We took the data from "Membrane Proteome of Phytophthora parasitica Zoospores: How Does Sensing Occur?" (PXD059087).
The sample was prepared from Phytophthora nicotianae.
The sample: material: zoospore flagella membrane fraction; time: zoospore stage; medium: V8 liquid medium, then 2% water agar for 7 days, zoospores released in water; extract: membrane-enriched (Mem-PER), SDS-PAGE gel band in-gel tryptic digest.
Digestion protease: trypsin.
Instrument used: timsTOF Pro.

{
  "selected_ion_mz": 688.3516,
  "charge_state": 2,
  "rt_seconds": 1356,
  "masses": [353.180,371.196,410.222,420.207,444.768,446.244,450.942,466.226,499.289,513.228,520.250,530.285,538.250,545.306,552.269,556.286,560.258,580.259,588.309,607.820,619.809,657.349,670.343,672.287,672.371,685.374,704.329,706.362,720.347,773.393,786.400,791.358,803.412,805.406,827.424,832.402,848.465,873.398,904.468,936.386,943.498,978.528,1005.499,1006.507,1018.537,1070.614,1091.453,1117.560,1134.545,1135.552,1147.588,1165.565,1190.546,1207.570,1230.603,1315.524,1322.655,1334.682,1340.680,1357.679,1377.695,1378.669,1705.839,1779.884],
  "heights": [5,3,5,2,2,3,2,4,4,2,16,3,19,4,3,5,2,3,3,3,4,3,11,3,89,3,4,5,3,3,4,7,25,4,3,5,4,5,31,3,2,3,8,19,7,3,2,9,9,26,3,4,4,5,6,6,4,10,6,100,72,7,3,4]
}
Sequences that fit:
  QLETTMPASLER - 0.90
Modified residues: none
Theoretical neutral mass: 1374.6813 Da
Cleavages seen: 5 of 11
Precursor neutral mass: 1374.689 Da
Order taken from the database: Q1-L2, P7-R12
What each peak is:
672.371: y(6)
904.468: y(8)
803.412: y(7)
1134.545: y(10)
1005.499: y(9)
1230.603: y(11)-17
353.180: b(3)-18
704.329: b(6)
371.196: b(3)